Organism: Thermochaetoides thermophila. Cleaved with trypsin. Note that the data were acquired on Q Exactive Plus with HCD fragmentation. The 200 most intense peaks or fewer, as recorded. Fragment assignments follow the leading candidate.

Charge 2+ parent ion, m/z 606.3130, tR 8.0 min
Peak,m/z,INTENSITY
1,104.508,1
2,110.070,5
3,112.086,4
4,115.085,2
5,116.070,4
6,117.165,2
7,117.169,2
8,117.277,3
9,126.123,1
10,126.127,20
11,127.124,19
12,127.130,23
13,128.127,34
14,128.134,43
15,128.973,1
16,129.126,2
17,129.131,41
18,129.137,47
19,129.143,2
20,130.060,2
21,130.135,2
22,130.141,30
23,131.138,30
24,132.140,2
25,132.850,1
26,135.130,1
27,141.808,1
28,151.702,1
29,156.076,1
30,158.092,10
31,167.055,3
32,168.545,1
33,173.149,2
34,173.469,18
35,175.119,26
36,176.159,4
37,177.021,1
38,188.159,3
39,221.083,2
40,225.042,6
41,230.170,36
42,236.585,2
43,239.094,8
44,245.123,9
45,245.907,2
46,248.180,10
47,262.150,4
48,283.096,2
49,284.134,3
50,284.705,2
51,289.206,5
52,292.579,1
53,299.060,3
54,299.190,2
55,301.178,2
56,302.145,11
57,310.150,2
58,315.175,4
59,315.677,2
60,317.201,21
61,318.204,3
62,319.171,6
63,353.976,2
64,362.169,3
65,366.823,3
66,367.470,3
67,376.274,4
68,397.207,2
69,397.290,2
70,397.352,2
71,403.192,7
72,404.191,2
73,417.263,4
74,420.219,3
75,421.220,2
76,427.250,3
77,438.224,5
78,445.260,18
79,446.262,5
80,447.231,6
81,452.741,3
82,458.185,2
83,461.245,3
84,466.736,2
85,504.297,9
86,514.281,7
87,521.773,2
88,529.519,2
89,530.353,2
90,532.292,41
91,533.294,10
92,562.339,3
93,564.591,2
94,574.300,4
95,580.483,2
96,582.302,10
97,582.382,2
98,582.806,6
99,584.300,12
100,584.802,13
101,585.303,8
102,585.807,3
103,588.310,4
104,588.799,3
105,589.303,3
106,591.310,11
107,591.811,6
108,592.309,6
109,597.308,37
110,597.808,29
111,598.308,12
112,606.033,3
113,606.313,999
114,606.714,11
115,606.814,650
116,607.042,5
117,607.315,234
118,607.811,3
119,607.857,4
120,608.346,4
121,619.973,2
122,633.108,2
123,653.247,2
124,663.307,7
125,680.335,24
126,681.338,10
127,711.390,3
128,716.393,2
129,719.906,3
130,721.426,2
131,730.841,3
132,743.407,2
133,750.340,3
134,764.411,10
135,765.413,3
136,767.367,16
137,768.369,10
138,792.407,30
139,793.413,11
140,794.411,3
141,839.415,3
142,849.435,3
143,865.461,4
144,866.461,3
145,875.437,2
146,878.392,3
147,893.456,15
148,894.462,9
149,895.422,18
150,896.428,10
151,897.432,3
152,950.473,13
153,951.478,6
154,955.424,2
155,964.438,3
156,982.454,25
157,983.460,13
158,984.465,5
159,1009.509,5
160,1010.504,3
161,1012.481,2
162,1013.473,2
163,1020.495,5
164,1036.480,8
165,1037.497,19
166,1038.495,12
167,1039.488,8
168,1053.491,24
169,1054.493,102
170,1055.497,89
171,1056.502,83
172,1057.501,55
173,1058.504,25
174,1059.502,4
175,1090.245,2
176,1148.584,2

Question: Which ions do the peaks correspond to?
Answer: [(175.119, "y1"), (262.150, "y2"), (319.171, "y3"), (420.219, "y4"), (680.335, "y6"), (767.367, "y7"), (895.422, "y8"), (317.201, "b1"), (445.260, "b2"), (532.292, "b3"), (792.407, "b5"), (893.456, "b6"), (950.473, "b7"), (158.092, "y1-NH3"), (245.123, "y2-NH3"), (302.145, "y3-NH3"), (403.192, "y4-NH3"), (663.307, "y6-NH3"), (750.340, "y7-NH3"), (878.392, "y8-NH3"), (427.250, "b2-H2O"), (514.281, "b3-H2O"), (875.437, "b6-H2O"), (289.206, "a1"), (417.263, "a2"), (504.297, "a3"), (764.411, "a5"), (865.461, "a6"), (597.308, "p-H2O^2"), (606.313, "p^2"), (362.169, "PYT internal"), (112.086, "R-NH3 immonium"), (230.170, "cleaved tag"), (126.123, "reporter"), (126.127, "reporter"), (127.124, "reporter"), (127.130, "reporter"), (128.127, "reporter"), (128.134, "reporter"), (129.126, "reporter"), (129.131, "reporter"), (129.137, "reporter"), (129.143, "reporter"), (130.135, "reporter"), (130.141, "reporter"), (131.138, "reporter"), (132.140, "reporter 13C"), (318.204, "b1 13C"), (404.191, "y4-NH3 13C"), (446.262, "b2 13C"), (533.294, "b3 13C"), (597.808, "p-H2O^2 13C"), (598.308, "p-H2O^2 13C2"), (606.814, "p^2 13C"), (607.315, "p^2 13C2"), (607.811, "p^2 13C3"), (681.338, "y6 13C"), (765.413, "a5 13C"), (768.369, "y7 13C"), (793.413, "b5 13C"), (794.411, "b5 13C2"), (866.461, "a6 13C"), (894.462, "b6 13C"), (896.428, "y8 13C"), (897.432, "y8 13C2"), (951.478, "b7 13C")]

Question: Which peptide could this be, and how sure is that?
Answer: [TMT6plex]-SQSPYTGSR, secure

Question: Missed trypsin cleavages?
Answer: The peptide contains none.

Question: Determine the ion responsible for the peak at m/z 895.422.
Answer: The peak at m/z 895.422 is y8: the last 8 residues (QSPYTGSR), charge 1+.

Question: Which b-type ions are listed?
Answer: b1, b2, b3, b5, b6 and b7.

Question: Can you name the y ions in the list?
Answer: y1, y2, y3, y4, y6, y7 and y8.